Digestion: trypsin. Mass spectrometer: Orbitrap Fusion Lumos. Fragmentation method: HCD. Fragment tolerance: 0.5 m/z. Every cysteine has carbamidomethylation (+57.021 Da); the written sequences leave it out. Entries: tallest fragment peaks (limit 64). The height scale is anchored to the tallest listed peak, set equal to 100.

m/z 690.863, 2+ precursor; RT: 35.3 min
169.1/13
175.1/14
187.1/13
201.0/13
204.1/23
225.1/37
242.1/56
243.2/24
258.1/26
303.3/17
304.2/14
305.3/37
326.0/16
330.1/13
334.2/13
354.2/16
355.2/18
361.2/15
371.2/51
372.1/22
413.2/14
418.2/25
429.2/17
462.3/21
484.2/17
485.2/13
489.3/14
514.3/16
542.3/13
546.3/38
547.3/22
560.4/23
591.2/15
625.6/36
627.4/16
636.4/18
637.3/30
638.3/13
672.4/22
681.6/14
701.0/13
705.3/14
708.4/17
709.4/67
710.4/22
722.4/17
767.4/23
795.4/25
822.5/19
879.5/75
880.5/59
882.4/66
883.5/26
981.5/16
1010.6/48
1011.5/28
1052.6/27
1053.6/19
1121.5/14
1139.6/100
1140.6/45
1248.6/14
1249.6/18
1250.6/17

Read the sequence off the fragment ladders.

With a charge of 2+, the precursor at m/z 690.863 amounts to 1379.711 Da as a neutral molecule.

With water plus a proton (19.018) as the starting point, the y ladder from the C-terminus reads:
y2 204.1: +185.1 = possibly A + N, or G + K/Q
y3 305.3: +101.2 = T
y4 418.2: +112.9 = L/I
y5 489.3: +71.1 = A
y6 546.3: +57.0 = G
y7 709.4: +163.1 = Y
y8 822.5: +113.1 = L/I
y9 879.5: +57.0 = G
y10 1010.6: +131.1 = M
y11 1139.6: +129.0 = E
Beyond the last y ion, up to the whole peptide (MH+): 241.1 = possibly K/Q + L/I

b ladder from the N-terminus, baseline proton = 1.007:
b2 242.1: +241.1 = possibly K/Q + L/I
b3 371.2: +129.1 = E
b ion 672.4: +301.2 = possibly D + W

Reading, N- to C-terminus: <gap 241.1>EMGLYGALT<gap 185.1> (unresolved stretches are given as masses). Leu and Ile weigh the same, so both are written L.

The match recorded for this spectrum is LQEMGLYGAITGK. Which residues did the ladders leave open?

- LQ: calculated 241.143, observed 241.1
- GK: calculated 185.116, observed 185.1
Total: 1379.712 Da calculated, 1379.711 Da from the precursor.

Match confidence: 0.99
Fragment assignments: 187.1 (y2-NH3), 204.1 (y2), 225.1 (b2-NH3), 242.1 (b2), 305.3 (y3), 354.2 (b3-NH3), 355.2 (y7++), 371.2 (b3), 418.2 (y4), 484.2 (b4-H2O), 489.3 (y5), 542.3 (b5-NH3), 546.3 (y6), 672.4 (b6), 709.4 (y7), 710.4 (y7 13C), 822.5 (y8), 879.5 (y9), 1010.6 (y10), 1011.5 (y10 13C), 1139.6 (y11), 1140.6 (y11 13C), 1249.6 (y12-H2O)